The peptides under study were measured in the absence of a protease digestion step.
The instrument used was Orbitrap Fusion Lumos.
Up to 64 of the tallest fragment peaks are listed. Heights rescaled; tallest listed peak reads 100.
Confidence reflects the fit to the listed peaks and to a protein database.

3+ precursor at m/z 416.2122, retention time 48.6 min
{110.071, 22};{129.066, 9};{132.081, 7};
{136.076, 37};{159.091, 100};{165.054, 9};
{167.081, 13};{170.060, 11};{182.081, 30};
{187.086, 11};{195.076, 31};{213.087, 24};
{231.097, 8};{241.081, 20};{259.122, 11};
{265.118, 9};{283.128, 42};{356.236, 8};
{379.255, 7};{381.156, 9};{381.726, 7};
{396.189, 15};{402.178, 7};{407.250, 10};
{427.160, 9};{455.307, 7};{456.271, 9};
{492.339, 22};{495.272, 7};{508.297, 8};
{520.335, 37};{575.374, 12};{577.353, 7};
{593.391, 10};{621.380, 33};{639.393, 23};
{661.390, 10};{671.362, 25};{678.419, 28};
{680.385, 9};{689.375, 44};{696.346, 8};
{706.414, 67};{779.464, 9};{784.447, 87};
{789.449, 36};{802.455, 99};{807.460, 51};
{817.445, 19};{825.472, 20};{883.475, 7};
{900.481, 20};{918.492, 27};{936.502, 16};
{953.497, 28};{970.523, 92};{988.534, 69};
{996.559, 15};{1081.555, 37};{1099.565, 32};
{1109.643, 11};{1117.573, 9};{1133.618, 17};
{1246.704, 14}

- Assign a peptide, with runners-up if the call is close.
  EEWLRLHTY
Probability: 99%

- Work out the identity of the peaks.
  y1 at 182.081; y2 at 283.128; y5 at 689.375; y6 at 802.455; y7 at 988.534; y8 at 1117.573; y2-H2O at 265.118; y3-H2O at 402.178; y5-H2O at 671.362; y6-H2O at 784.447; y7-H2O at 970.523; y8-H2O at 1099.565; b2-H2O at 241.081; b3-H2O at 427.160; b5-H2O at 696.346; a2 at 231.097; internal RLH at 407.250; internal WLR at 456.271; internal RLHT at 508.297; internal LRLH at 520.335; immonium H at 110.071; immonium Y at 136.076; immonium W at 159.091